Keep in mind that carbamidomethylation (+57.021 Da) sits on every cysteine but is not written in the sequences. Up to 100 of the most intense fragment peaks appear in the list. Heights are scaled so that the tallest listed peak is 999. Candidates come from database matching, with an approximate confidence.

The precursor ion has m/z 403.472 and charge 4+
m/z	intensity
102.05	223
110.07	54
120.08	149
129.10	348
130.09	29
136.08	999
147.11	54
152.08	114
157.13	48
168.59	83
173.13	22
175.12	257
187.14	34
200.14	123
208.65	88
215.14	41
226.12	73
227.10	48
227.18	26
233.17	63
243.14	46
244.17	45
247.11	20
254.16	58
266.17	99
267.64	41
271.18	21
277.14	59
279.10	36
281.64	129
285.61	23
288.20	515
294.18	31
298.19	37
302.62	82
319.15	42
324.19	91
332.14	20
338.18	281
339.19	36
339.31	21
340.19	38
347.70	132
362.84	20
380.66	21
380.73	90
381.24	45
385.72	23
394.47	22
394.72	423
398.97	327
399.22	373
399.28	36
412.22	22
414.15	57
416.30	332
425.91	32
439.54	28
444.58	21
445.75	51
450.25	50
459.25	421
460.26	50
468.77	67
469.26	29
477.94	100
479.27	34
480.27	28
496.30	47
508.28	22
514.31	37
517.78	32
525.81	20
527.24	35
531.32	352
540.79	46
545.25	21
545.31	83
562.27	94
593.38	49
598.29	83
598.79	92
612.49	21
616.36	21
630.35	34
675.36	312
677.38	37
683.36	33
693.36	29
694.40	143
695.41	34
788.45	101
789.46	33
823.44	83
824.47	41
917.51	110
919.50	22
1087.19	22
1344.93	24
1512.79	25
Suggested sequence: (+42.01)-HRPELIEYDKLR [99%]
Mods: acetylation on the N-terminus; Monoisotopic mass: 1609.8576 Da; Intensity explained: 67%; From protein: Alpha-actinin-4 (ACTN4, O43707); Protein's organism: Homo sapiens
Fragment assignments:
- Imm-E, 102.05
- Imm-H, 110.07
- Imm-Y, 136.08
- a(1), 152.08
- b(2)^2, 168.59
- y(1), 175.12
- y(3)-NH3^2, 200.14
- y(3)^2, 208.65
- EL-CO internal, 215.14
- PE internal, 227.10
- LI internal, 227.18
- EL internal, 243.14
- y(4)^2, 266.17
- y(2)-NH3, 271.18
- b(4)^2, 281.64
- y(2), 288.20
- b(2)-NH3, 319.15
- b(5)^2, 338.18
- y(5)^2, 347.70
- b(6)^2, 394.72
- precursor-H2O^4, 398.97
- precursor-NH3^4, 399.22
- y(6)^2, 412.22
- y(3), 416.30
- y(10)^3, 425.91
- b(7)^2, 459.25
- y(11)^3, 477.94
- y(4), 531.32
- b(4)-NH3, 545.25
- b(4), 562.27
- b(9)^2, 598.29
- b(9)^2 iso1, 598.79
- b(5), 675.36
- b(6), 788.45
- y(6), 823.44

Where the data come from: Species: Homo sapiens. Digest: trypsin. Fragmentation = HCD.